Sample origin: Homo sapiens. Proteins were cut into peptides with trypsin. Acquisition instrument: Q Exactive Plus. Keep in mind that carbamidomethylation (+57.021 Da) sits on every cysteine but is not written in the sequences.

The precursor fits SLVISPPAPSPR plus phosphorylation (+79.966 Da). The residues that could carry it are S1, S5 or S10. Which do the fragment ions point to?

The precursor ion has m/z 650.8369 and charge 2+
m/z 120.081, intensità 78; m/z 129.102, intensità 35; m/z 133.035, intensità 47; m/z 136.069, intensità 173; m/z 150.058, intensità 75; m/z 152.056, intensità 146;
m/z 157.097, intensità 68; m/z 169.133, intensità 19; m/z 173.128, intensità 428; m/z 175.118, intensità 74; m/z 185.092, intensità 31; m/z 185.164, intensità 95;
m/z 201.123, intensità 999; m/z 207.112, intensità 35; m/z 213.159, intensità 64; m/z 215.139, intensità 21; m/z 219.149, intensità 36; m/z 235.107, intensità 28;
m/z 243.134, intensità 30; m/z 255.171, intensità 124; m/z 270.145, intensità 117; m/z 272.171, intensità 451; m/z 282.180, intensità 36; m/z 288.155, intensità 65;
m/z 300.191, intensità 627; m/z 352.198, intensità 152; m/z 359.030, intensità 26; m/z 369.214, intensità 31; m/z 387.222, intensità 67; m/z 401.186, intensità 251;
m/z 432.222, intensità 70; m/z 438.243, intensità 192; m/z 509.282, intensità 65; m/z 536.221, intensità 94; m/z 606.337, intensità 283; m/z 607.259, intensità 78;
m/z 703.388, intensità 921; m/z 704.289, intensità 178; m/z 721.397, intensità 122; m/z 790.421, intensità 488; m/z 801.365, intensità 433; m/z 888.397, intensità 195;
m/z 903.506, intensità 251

The peptide is SLVISPPAPS[Phospho]PR; the site is S10. Looking at y7++ at 401.186, y4 at 536.221 and y7 at 801.365, the match is with S10, not with S5. Evidence: b2 at 201.123, b3 at 300.191 and y7 at 801.365. Fits S10. Does not fit S1.

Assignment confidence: firm, 99%
Peak assignments: y1 (175.118), y2 (272.171), y4 (536.221), y5 (607.259), y7 (801.365), y7++ (401.186), y8 (888.397), b2 (201.123), b3 (300.191), y4-H3PO4 (438.243), y5-H3PO4 (509.282), y6-H3PO4 (606.337), y7-H3PO4 (703.388), y7-H3PO4++ (352.198), y8-H3PO4 (790.421), y9-H3PO4 (903.506), b3-H2O (282.180), a2 (173.128), int SP-CO (157.097), int SP (185.092), int LV-CO (185.164), int LV (213.159)